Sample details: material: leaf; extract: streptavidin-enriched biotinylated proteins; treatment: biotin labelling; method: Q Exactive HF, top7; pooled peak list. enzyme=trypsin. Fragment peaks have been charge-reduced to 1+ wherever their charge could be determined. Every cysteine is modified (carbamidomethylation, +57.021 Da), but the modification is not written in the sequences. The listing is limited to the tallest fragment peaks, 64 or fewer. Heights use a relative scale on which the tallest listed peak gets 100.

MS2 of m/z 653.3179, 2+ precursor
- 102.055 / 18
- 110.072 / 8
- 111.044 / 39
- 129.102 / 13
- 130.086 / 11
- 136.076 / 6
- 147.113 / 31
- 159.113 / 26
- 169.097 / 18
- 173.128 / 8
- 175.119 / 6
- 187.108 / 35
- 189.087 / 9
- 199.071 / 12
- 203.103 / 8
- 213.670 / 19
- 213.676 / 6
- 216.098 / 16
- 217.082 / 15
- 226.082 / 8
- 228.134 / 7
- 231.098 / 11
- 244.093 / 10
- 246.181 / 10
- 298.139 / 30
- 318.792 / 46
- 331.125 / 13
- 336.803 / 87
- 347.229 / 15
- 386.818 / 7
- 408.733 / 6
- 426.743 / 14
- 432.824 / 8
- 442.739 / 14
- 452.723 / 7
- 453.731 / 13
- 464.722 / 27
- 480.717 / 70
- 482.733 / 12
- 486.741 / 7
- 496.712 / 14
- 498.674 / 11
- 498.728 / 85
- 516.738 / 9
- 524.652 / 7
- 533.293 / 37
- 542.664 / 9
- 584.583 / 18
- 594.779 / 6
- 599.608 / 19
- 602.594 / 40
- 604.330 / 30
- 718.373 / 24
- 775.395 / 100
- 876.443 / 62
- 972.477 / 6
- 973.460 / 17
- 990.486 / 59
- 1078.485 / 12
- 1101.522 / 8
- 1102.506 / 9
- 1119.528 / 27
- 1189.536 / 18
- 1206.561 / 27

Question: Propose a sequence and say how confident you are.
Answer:
1. VSENTGNAGETVK (near certain)

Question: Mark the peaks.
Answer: 102.055 immonium E, 129.102 y_1-H2O, 130.086 y_1-NH3, 147.113 y_1, 159.113 a_2, 169.097 b_2-H2O, 187.108 b_2, 189.087 int(SE-CO), 199.071 int(SE-H2O), 203.103 int(ET-CO), 216.098 int(NT), 217.082 int(SE), 226.082 int(EN-H2O), 231.098 int(ET), 244.093 int(EN), 246.181 y_2, 298.139 b_3-H2O, 331.125 int(SEN), 347.229 y_3, 486.741 y_10-H2O 2+, 533.293 y_5, 594.779 y_12-H2O 2+, 604.330 y_6, 718.373 y_7, 775.395 y_8, 876.443 y_9, 972.477 y_10-H2O, 973.460 y_10-NH3, 990.486 y_10, 1101.522 y_11-H2O, 1102.506 y_11-NH3, 1119.528 y_11, 1189.536 y_12-NH3, 1206.561 y_12

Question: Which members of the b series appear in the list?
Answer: b2.